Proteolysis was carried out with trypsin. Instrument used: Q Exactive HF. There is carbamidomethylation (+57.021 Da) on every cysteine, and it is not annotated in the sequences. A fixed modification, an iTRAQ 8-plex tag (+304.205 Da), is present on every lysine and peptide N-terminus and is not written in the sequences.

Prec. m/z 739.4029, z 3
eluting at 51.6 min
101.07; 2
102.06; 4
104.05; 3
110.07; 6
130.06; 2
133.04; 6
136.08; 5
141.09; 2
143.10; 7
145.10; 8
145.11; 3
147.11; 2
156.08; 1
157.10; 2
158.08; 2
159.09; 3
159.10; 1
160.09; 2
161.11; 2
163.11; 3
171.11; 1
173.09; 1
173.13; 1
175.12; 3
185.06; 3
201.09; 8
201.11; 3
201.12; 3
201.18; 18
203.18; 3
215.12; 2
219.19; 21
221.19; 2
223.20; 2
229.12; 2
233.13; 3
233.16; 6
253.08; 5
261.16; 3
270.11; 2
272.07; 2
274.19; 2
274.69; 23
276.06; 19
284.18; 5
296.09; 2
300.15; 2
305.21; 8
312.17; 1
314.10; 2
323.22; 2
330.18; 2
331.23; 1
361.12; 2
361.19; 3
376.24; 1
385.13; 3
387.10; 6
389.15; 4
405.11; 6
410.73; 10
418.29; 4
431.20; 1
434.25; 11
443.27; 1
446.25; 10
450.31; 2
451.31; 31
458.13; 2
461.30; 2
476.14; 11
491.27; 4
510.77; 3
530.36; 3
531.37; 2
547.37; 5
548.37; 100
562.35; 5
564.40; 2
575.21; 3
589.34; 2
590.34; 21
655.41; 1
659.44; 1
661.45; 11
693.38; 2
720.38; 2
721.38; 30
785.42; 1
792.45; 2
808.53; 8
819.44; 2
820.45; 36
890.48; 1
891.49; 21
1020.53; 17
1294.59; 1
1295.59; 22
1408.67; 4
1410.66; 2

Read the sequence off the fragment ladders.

A neutral mass of 2215.187 Da follows from the precursor at m/z 739.4029 with charge 3+.

The y ladder begins at 19.018 (water plus a proton) and is read from the C-terminus:
y1 451.31: +432.29 = K(+304.21)
y2 548.37: +97.06 = P
y3 661.45: +113.08 = L/I
y4 808.53: +147.08 = F
From the last y ion up to MH+: 1407.66 = a gap, not read here

b series, read from the N-terminus, starting from a proton (1.007):
b1 434.25: +433.24 = E with the terminal +304.21
b2 491.27: +57.02 = G
b3 590.34: +99.07 = V
b4 721.38: +131.04 = M
b5 820.45: +99.07 = V
b6 891.49: +71.04 = A
b7 1020.53: +129.04 = E
b9 1295.59: +275.06 = a gap (could be C(+57.02) + D, in either order)
b10 1408.67: +113.08 = L/I

Together the steps give EGVMVAE(275.06 Da)LFLPK, with each open stretch written as its mass. Any L could be I.

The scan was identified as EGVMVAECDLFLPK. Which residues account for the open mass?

C(cam)D weighs 275.058, for the gap of 275.06.
The peptide's calculated mass is 2215.184 Da.

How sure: 0.99
Assigned peaks: 548.37 -> y2, 820.45 -> b5, 451.31 -> y1, 721.38 -> b4, 274.69 -> y2++, 1295.59 -> b9, 590.34 -> b3, 891.49 -> b6, 276.06 -> internal CD, 1020.53 -> b7, 661.45 -> y3, 434.25 -> b1, 476.14 -> internal AECD, 305.21 -> cleaved tag, 808.53 -> y4, 201.09 -> internal AE, 133.04 -> C(cam) immonium, 405.11 -> internal ECD, 387.10 -> internal ECD-H2O, 233.16 -> internal LF-CO, 562.35 -> a3, 389.15 -> internal CDL, 491.27 -> b2, 1408.67 -> b10, 102.06 -> E immonium, 530.36 -> y2-H2O, 201.12 -> internal DL-CO, 261.16 -> internal LF, 104.05 -> M immonium, 300.15 -> internal VAE, 229.12 -> internal DL, 461.30 -> y5++, 693.38 -> a4, 330.18 -> internal VMV, 361.12 -> internal AEC, 157.10 -> internal GV, 173.09 -> internal AE-CO, 331.23 -> y3++, 171.11 -> internal VA, 431.20 -> internal MVAE